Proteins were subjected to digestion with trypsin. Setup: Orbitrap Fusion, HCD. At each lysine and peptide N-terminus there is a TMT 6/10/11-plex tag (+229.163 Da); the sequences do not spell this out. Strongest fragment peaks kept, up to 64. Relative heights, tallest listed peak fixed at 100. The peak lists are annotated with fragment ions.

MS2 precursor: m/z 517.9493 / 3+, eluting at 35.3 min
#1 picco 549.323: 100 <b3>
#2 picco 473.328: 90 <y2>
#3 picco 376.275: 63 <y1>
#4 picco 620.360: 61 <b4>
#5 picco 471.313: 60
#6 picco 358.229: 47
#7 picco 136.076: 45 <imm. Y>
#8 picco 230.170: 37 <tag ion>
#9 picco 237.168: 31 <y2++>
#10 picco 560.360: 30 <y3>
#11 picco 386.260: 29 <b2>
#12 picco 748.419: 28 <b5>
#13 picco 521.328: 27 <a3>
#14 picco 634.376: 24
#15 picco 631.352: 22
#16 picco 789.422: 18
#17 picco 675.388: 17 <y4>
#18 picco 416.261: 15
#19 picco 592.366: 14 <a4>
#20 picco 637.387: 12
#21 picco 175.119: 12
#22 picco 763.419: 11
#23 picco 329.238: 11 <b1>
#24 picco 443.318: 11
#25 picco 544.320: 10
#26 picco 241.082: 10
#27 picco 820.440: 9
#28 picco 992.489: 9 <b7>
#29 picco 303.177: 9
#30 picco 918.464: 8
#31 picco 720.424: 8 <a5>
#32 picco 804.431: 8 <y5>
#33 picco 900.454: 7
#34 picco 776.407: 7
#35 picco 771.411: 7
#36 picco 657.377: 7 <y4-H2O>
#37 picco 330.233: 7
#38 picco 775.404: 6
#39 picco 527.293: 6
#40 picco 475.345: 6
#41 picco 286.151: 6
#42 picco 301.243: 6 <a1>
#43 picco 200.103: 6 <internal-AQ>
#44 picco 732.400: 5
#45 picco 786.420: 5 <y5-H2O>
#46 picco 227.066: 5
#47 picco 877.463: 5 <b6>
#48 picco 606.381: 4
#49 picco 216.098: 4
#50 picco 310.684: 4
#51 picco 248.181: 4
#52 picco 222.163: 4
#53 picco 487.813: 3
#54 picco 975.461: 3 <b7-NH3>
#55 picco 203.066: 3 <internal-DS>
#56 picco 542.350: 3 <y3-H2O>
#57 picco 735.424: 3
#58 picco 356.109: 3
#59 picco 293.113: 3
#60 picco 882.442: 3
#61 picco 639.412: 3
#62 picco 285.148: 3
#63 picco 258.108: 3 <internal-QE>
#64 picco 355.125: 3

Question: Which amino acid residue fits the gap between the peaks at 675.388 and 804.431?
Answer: The gap comes to 129.043. The residue that fits is glutamate (E), residue mass 129.043.

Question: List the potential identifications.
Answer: VGYAQEDSPK
Confidence: fairly confident, 90%

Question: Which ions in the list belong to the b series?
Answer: b1, b2, b3, b4, b5, b6 and b7.

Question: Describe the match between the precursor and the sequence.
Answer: Compared with the calculated m/z (517.9521), the error amounts to -5.5 ppm.